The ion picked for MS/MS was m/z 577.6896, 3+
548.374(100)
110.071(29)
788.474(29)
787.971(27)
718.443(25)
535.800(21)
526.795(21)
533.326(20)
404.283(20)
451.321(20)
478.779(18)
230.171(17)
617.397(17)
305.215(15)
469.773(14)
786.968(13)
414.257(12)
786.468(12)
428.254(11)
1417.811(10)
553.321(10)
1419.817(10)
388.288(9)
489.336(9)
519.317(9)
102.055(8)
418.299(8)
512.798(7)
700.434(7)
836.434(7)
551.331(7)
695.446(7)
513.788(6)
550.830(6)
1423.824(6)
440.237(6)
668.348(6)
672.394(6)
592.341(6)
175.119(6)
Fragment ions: 451.321 [y1], 548.374 [y2], 418.299 [b1], 489.336 [b2], 617.397 [b3], 718.443 [b4], 428.254 [b5++], 478.779 [b6++], 535.800 [b7++], 592.341 [b8++], 700.434 [b4-H2O], 469.773 [b6-H2O++], 526.795 [b7-H2O++], 110.071 [imm(H)], 305.215 [whole tag]
Proposed sequence: [TMTpro]-LAQTHTNIPK[TMTpro]
Chance of being right: 90%
Mods: a TMTpro tag on the N-terminus and a TMTpro tag on K10; Formula: C65[13C]14H133N17[15N]4O21; Bonds covered: 9 of 9; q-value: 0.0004; Organism: Mus musculus; Measured neutral mass: 1730.047 Da; Order taken from the database: none

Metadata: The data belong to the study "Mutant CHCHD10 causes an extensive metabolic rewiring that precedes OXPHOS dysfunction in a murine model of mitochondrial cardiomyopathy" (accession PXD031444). The origin of the sample is Mus musculus. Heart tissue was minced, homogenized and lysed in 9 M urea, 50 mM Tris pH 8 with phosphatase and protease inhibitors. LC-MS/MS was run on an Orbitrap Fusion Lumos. Experimental condition: material: heart. Proteins were cut into peptides with trypsin. Tandem mass spectra were obtained on Orbitrap Fusion Lumos by means of HCD fragmentation.